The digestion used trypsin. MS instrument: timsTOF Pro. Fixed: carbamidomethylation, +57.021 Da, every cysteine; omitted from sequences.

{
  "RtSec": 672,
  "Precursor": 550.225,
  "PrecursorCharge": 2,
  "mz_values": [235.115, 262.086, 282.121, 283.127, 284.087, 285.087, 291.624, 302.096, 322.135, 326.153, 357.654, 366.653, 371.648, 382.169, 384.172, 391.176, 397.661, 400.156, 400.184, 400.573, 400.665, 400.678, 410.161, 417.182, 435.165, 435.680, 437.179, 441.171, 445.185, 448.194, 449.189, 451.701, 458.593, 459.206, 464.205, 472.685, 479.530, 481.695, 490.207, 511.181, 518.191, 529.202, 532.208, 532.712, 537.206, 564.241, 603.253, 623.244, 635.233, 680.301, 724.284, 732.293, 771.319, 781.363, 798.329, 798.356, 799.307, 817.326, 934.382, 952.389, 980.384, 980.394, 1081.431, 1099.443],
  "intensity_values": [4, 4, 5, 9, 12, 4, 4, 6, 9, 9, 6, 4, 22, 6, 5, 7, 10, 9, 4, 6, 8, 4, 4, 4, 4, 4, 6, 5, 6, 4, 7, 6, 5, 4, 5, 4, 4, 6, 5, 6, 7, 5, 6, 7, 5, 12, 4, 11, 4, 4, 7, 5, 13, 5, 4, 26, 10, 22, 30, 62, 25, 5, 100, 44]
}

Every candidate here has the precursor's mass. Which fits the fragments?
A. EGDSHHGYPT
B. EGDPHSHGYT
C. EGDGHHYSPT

Answer: B

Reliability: good, 95%
What each peak is:
- internal SHG, 282.121
- y2, 283.127
- b3-H2O, 284.087
- b3, 302.096
- y3-H2O, 322.135
- b7-H2O++, 371.648
- b8-H2O++, 400.156
- internal DPHS, 437.179
- internal SHGY, 445.185
- y8-H2O++, 448.194
- y4-H2O, 459.206
- b9-H2O++, 481.695
- b5-H2O, 518.191
- y5, 564.241
- b6, 623.244
- y7, 798.356
- b8-H2O, 799.307
- b8, 817.326
- y9-H2O, 952.389
- b9, 980.384
- prec, 1099.443